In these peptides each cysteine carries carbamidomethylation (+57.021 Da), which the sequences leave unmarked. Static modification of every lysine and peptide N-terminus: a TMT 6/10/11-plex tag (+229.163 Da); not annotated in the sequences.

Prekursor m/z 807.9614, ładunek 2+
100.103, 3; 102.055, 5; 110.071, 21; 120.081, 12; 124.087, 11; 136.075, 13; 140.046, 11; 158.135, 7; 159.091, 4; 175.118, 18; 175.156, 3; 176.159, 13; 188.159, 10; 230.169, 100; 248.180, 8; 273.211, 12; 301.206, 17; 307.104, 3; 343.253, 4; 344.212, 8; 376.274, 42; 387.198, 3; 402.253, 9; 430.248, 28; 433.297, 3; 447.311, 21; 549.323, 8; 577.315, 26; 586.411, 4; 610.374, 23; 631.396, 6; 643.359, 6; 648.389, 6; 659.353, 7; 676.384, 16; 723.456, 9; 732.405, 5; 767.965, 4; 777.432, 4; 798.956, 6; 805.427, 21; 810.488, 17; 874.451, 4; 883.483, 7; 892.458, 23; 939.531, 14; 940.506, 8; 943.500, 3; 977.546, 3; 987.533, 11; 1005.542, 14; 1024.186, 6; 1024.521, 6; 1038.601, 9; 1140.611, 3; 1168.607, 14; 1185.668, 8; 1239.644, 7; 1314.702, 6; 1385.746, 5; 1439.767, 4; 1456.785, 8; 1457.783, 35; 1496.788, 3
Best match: AEFVESLYAK [confident, 99%]
Chemical formula: C70[13C]8H121N13[15N]2O21
Theoretical neutral mass: 1613.9071 Da
Precursor error: +0.7 ppm
Intensity explained: 67%
Neutral mass: 1613.908 Da
Order taken from the database: none
Assigned peaks:
376.274 y1 +K
447.311 y2 +A
610.374 y3 +Y
723.456 y4 +L
810.488 y5 +S
939.531 y6 +E
1038.601 y7 +V
1185.668 y8 +F
1314.702 y9 +E
301.206 b1 +A
430.248 b2 +E
577.315 b3 +F
676.384 b4 +V
805.427 b5 +E
892.458 b6 +S
1005.542 b7 +L
1168.607 b8 +Y
1239.644 b9 +A
874.451 b6-H2O
987.533 b7-H2O
273.211 a1
402.253 a2
549.323 a3
648.389 a4
777.432 a5
977.546 a7
1140.611 a8
798.956 precursor-H2O^2
102.055 E immonium
120.081 F immonium
136.075 Y immonium
230.169 whole tag

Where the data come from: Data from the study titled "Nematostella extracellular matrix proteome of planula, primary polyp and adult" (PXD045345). In terms of species, the sample is from Nematostella vectensis. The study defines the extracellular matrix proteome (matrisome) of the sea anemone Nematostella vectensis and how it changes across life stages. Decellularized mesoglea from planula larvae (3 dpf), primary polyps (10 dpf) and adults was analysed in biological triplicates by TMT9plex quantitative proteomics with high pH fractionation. Sample conditions: material: decellularized mesoglea (extracellular matrix). enzyme=trypsin. Instrument: Q Exactive.